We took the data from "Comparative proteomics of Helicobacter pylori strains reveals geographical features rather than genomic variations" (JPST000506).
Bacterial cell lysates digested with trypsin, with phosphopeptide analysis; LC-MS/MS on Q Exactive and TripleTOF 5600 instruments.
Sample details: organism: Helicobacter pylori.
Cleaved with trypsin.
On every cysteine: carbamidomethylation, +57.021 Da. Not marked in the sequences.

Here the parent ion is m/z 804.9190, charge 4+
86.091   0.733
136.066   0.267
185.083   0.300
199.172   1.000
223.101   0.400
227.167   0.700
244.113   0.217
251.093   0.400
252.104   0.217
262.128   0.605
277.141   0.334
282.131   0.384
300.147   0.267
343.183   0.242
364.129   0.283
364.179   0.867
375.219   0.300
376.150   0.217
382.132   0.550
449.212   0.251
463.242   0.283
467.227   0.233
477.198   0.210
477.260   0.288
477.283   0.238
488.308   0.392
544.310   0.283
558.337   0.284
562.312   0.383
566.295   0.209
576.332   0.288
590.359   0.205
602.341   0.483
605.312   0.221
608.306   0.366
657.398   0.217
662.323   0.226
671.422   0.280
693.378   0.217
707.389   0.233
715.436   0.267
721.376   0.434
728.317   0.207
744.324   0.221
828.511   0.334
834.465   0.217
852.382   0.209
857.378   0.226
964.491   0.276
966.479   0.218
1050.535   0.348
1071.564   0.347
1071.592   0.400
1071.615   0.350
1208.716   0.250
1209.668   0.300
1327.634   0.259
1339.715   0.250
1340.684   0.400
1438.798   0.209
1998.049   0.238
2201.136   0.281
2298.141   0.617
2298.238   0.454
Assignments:
- y3 +LDK, 375.219
- y4 +L, 488.308
- y5 +N, 602.341
- y6 +L, 715.436
- y7 +L, 828.511
- y10 +GGE, 1071.615
- y12 +MH, 1339.715
- y13 +V, 1438.798
- y16^3 +FNN, 605.312
- y17^2 +N, 964.491
- y19^2 +TA, 1050.535
- y20 +T, 2201.136
- y21 +P, 2298.141
- b5, 608.306
Candidates:
1. LLMSYLVVPTTANFNNVMHGGELLNLLDK, 99%
Molecular formula: C145H234N36O42S2
Mass error: -7.9 ppm
Matched intensity: 22%
From protein: Protein VdlD (vdlD, P0A0Q7)
Position in protein: 24-52
Species: Helicobacter pylori
Measured neutral mass: 3215.647 Da
Residues whose order the peaks leave open: L1-Y5, L6-V8, T11-A12, F14-N16, M18-H19, G20-E22, L27-K29